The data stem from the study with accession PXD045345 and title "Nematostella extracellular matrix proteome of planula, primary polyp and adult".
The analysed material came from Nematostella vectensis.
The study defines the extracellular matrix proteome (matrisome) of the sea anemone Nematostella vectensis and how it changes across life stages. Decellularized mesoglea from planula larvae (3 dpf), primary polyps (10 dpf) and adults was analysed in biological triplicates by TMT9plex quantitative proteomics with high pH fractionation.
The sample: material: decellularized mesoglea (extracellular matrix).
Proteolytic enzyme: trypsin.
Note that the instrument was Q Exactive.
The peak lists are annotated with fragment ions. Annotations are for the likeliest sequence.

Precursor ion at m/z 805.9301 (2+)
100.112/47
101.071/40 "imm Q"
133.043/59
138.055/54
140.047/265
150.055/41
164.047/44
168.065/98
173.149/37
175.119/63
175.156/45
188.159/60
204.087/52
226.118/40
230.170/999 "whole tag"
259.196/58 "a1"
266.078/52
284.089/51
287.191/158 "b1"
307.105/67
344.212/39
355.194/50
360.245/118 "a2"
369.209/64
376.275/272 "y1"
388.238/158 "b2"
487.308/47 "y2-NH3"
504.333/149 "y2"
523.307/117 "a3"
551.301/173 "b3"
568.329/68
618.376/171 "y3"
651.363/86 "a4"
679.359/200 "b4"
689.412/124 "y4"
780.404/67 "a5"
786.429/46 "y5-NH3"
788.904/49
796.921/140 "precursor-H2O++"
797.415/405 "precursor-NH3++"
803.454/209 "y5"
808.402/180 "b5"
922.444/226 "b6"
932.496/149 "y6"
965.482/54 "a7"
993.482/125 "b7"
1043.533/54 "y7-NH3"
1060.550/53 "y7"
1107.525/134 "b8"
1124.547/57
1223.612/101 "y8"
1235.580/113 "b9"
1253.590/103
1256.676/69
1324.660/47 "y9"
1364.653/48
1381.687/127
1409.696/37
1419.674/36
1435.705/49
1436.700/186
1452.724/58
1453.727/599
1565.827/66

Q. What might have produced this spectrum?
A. (tmt)-GTYQENANQK(tmt) [firm]